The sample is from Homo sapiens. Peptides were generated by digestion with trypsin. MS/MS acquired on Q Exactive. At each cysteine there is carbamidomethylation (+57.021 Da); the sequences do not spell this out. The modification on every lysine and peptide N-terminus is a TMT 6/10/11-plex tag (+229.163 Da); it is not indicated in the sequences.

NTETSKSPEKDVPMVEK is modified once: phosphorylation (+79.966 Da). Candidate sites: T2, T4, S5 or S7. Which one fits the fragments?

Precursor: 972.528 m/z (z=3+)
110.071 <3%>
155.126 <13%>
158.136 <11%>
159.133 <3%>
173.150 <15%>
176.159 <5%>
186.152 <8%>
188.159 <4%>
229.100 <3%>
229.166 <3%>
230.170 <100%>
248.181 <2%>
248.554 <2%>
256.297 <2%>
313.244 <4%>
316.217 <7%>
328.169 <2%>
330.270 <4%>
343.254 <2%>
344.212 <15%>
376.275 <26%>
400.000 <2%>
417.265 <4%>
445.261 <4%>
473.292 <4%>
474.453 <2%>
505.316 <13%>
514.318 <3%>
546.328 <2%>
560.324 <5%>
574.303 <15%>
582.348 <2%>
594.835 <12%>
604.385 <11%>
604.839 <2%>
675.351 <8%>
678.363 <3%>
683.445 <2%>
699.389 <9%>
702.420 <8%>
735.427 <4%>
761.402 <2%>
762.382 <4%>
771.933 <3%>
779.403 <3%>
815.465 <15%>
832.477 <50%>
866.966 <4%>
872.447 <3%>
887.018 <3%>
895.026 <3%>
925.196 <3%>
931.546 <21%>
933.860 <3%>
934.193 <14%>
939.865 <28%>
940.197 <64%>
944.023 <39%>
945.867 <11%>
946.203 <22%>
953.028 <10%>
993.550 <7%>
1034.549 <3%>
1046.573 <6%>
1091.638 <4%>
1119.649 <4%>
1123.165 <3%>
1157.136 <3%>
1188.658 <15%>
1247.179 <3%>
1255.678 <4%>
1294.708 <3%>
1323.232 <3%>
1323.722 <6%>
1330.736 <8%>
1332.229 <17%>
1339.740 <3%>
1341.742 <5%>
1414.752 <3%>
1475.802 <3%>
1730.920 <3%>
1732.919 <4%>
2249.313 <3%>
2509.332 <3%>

With the modification on S7 there is a fit to b6++ at 560.324, b5+ at 762.382 and b6+ at 1119.649; with it on S5 there is not. There is a fit between b6++ at 560.324, b4+ at 675.351 and b5+ at 762.382 and S7, and none between b6++ at 560.324, b4+ at 675.351 and b5+ at 762.382 and T4. Placement on S7 fits b6++ at 560.324, b3+ at 574.303 and b4+ at 675.351; placement on T2 does not. The residue carrying it is S7: NTETSKS[Phospho]PEKDVPMVEK.

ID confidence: 99%
Ions assigned: y1+ +K = 376.275; y2+ +E = 505.316; y3+ +V = 604.385; y4+ +M = 735.427; y5+ +P = 832.477; y6+ +V = 931.546; y7+ +D = 1046.573; y8++ +K = 702.420; y10++ +PE = 815.465; b1+ +N = 344.212; b2+ +T = 445.261; b3+ +E = 574.303; b4+ +T = 675.351; b5+ +S = 762.382; b6+ +K = 1119.649; b6++ = 560.324; b7-H3PO4+ = 1188.658; b7-H3PO4++ = 594.835; b9-H3PO4+ = 1414.752; b11-H3PO4++ = 944.023; b12-H3PO4++ = 993.550; b15-H3PO4++ = 1157.136; a1+ = 316.217; a2+ = 417.265; a6+ = 1091.638; precursor-H3PO4+++ = 939.865; internal-PM = 229.100; internal-VPM = 328.169; internal-KD = 473.292; internal-PEKD = 699.389; whole tag = 230.170; precursor-H3PO4+++ 13C = 940.197